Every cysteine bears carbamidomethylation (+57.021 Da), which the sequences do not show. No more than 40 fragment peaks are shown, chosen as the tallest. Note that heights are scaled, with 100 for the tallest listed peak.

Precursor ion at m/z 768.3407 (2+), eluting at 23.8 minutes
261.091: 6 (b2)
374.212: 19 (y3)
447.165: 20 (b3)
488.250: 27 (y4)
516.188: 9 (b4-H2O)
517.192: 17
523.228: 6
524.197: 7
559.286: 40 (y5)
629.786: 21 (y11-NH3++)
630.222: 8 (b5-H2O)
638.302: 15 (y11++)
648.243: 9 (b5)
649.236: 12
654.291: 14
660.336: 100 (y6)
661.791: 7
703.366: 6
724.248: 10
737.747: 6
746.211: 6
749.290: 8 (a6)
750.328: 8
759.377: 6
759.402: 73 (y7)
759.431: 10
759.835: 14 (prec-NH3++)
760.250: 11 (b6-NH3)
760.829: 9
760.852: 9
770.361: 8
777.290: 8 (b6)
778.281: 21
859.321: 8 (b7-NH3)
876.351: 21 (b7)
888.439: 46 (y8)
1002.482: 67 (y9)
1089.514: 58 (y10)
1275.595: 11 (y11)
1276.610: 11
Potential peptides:
1. MEWSNEVTANAQR (almost certain, 99%)
PTMs: none | Calculated monoisotopic mass: 1534.6834 Da | Bond coverage: 9 of 12 | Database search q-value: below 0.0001 | Neutral mass: 1534.667 Da

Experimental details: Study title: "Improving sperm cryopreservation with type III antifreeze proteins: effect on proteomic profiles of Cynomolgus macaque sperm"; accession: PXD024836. Sample details: organism: Macaca fascicularis; material: sperm. The protease used was trypsin. Note that the instrument was timsTOF Pro.